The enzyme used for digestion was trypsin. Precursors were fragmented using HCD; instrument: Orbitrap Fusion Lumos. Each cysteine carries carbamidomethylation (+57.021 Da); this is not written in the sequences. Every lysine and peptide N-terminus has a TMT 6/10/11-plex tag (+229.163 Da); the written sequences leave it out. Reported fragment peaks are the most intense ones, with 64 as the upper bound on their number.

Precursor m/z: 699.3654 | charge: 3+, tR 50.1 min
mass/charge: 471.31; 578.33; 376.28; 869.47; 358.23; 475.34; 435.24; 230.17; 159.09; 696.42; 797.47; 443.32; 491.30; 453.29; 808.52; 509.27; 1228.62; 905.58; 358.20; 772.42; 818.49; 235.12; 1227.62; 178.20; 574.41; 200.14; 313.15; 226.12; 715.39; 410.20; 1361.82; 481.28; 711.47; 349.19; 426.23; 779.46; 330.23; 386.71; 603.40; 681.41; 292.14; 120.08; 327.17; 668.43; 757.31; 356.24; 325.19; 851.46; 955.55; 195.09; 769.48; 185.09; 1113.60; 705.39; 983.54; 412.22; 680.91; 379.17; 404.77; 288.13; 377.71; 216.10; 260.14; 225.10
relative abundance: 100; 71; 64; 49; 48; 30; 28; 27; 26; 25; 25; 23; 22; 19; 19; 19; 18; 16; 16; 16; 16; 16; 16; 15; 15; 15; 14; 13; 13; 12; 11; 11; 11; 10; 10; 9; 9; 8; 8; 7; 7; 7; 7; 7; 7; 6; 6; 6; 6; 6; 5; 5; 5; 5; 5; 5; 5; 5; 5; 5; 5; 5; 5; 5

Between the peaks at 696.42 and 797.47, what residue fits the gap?
The gap amounts to 101.05; the matching residue is threonine (T) at residue mass 101.05.

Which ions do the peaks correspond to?
159.09 (immonium W), 195.09 (internal-GH), 225.10 (internal-HS), 226.12 (internal-PQ), 230.17 (cleaved tag), 260.14 (internal-TW-CO), 288.13 (internal-TW), 292.14 (internal-PGH), 327.17 (internal-PQT), 330.23 (a2), 349.19 (y4-H2O 2+), 358.20 (y4 2+), 358.23 (b2), 376.28 (y1), 377.71 (y5-H2O 2+), 379.17 (internal-PGHS), 386.71 (y5 2+), 426.23 (y6-H2O 2+), 435.24 (y6 2+), 443.32 (a3), 471.31 (b3), 491.30 (y2), 578.33 (y3), 668.43 (a5), 696.42 (b5), 715.39 (y4), 757.31 (internal-PQTWED), 769.48 (a6), 772.42 (y5), 779.46 (b6-H2O), 797.47 (b6), 851.46 (y6-H2O), 869.47 (y6), 955.55 (a7), 983.54 (b7), 1227.62 (b9), 1228.62 (b9 isotope)

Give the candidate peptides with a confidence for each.
GAIPQTWEDPGHSDK
Confidence in the match: 99%

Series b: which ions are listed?
b2, b3, b5, b6, b7 and b9.

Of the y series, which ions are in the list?
y1, y2, y3, y4, y5 and y6.